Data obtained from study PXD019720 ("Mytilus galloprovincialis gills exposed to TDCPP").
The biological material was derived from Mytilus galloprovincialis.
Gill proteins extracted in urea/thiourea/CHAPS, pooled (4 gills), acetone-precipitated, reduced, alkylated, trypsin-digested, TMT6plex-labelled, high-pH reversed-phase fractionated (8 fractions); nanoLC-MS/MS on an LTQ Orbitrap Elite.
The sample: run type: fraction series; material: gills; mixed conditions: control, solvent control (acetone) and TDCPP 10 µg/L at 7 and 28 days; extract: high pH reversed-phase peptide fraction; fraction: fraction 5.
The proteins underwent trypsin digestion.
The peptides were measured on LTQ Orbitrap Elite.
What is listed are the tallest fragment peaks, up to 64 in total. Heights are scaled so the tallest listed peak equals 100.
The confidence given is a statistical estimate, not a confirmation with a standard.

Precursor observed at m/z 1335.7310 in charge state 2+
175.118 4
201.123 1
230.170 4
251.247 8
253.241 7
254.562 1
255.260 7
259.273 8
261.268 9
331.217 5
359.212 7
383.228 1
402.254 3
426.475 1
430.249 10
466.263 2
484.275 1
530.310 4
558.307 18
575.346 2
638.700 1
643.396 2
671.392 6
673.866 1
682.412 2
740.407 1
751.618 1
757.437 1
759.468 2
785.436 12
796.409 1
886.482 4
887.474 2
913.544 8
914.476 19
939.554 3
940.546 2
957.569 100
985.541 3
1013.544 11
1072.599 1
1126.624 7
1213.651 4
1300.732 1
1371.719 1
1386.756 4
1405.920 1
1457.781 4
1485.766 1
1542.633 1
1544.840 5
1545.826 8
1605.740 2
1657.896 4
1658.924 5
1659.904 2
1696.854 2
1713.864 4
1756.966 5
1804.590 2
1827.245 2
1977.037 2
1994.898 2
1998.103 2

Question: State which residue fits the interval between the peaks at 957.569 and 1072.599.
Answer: Peak-to-peak difference 115.030; matches aspartate (D), residue mass 115.027.

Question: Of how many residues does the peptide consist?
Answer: 23 residues in total.

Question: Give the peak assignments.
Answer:
- 175.118: y1
- 575.346: y5
- 759.468: y7
- 957.569: y9
- 1072.599: y10
- 1386.756: y13
- 1457.781: y14
- 1544.840: y15
- 1657.896: y16
- 1756.966: y17
- 359.212: b1
- 430.249: b2
- 558.307: b3
- 671.392: b4
- 785.436: b5
- 914.476: b6
- 1013.544: b7
- 1126.624: b8
- 1213.651: b9
- 1371.719: b11
- 1485.766: b12
- 1713.864: b14
- 939.554: y9-H2O
- 940.546: y9-NH3
- 1696.854: b14-NH3
- 331.217: a1
- 402.254: a2
- 530.310: a3
- 643.396: a4
- 757.437: a5
- 886.482: a6
- 985.541: a7
- 201.123: internal LS
- 383.228: internal PTAL
- 484.275: internal PTALT
- 230.170: whole tag

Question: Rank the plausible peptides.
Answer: [TMT6plex]-EAQLNEVLSASNLDPTALTVVTR
Est. probability: 99%